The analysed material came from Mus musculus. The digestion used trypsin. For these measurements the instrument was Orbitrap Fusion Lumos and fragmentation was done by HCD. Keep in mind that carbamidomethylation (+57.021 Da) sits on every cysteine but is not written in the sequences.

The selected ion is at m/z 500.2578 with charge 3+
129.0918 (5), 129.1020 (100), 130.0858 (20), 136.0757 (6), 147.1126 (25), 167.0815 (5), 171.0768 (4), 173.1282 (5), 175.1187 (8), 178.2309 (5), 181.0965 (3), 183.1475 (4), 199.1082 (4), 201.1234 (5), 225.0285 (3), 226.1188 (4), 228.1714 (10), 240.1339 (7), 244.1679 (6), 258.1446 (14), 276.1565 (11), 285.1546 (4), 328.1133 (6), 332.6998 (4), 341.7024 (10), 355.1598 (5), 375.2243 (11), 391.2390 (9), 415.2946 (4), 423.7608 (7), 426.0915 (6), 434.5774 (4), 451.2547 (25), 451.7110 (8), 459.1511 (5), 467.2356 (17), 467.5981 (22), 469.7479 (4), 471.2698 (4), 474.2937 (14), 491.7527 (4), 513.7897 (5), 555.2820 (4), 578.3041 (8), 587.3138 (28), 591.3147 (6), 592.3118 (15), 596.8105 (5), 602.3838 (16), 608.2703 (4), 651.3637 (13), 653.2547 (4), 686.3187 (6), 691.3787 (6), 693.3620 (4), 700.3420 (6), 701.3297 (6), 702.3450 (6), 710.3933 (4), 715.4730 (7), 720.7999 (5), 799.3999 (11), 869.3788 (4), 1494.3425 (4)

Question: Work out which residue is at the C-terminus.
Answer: Lysine (K)

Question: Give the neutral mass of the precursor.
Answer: The value is 1497.752 Da, the product of (m/z − 1.00728) and 3.

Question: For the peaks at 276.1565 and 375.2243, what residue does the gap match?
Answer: The gap comes to 99.0678. The residue that fits is valine (V), residue mass 99.0684.

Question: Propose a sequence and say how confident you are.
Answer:
  VKS[Phospho]EEMIKVVEK (99%)

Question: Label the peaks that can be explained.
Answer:
129.1020	y1-H2O
587.3138	y10-H3PO4^2+
147.1126	y1
467.5981	precursor-H3PO4^3+
130.0858	y1-NH3
467.2356	y11^3+
602.3838	y5
474.2937	y4
258.1446	y2-H2O
651.3637	y11-H3PO4^2+
375.2243	y3
799.3999	b7-H3PO4
276.1565	y2
228.1714	b2
715.4730	y6
423.7608	y7^2+
426.0915	int. S[Phospho]EE
686.3187	b6-H3PO4
513.7897	b9-H3PO4^2+
653.2547	b5
555.2820	b5-H3PO4